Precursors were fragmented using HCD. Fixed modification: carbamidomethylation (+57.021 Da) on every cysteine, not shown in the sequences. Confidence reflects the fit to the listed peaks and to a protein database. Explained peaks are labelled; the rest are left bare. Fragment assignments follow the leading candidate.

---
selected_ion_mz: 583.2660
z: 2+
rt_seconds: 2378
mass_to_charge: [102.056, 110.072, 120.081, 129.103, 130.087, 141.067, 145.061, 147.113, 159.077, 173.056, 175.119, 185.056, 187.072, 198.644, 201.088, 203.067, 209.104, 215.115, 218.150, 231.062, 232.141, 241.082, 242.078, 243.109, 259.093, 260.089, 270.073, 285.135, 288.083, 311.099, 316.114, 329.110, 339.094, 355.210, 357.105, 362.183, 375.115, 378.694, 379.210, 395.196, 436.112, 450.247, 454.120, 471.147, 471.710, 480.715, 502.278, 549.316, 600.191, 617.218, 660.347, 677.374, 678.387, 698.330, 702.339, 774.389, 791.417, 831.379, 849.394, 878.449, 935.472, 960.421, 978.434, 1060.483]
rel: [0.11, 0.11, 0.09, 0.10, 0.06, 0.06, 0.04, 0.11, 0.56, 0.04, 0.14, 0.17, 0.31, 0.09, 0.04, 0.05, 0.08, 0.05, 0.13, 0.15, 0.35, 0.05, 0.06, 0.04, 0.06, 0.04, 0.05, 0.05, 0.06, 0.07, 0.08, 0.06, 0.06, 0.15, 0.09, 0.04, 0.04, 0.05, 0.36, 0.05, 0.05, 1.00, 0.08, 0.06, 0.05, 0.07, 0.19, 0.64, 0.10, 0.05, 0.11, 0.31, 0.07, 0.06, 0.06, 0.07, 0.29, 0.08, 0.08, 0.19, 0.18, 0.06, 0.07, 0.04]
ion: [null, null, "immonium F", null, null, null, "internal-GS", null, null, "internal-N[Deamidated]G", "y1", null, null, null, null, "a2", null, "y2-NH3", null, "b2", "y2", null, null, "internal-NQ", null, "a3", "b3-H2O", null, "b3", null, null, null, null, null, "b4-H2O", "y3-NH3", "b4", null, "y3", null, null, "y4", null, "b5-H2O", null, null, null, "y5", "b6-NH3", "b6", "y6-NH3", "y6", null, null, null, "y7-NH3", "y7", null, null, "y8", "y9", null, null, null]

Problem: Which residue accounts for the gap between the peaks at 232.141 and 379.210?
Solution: gap=147.069; residue=phenylalanine (F); residue mass=147.068

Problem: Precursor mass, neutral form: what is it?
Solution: 1164.517 Da, the result of (m/z minus 1.00728) times 2.

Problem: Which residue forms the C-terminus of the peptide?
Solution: Arginine (R)

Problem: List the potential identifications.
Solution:
1) DN[Deamidated]GSNQVAFGR (0.99)

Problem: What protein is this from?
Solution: Pancreatic alpha-amylase (AMY2A, P04746), residues 426 to 436; number of other genes with the same peptide: 4.

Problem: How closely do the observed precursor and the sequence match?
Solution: m/z calculated: 583.2653. Resulting error: +1.3 ppm.

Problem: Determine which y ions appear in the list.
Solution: y1, y2, y3, y4, y5, y6, y7, y8 and y9.